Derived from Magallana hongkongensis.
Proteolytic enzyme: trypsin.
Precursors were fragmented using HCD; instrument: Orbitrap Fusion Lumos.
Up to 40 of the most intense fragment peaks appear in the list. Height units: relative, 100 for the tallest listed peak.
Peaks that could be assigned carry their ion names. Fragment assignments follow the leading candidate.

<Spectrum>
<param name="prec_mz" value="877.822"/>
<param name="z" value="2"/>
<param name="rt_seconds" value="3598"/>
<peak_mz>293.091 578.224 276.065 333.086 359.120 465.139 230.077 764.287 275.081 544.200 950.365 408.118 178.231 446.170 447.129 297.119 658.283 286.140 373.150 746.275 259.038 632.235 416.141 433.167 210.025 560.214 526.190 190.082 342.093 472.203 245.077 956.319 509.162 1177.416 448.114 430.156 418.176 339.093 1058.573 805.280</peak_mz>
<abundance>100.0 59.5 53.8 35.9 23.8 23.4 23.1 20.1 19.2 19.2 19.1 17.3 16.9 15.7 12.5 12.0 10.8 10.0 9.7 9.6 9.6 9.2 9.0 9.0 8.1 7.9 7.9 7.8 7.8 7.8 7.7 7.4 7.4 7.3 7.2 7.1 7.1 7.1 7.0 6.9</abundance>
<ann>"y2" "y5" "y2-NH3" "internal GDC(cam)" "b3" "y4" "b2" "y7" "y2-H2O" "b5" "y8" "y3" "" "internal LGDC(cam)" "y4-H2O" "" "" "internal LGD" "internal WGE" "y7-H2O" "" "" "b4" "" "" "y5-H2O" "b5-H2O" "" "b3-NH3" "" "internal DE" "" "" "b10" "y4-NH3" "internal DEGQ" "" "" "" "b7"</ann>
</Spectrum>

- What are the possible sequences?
  NDEGQC(cam)TWGELGDC(cam)N
Assignment confidence: 99%
Other possibilities: none

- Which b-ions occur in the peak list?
  b2, b3, b4, b5, b7 and b10.

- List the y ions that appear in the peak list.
  y2, y3, y4, y5, y7 and y8.

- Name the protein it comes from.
  NTR domain-containing protein (CGI_10016790, K1R2F2, Magallana gigas), residues 151 to 165.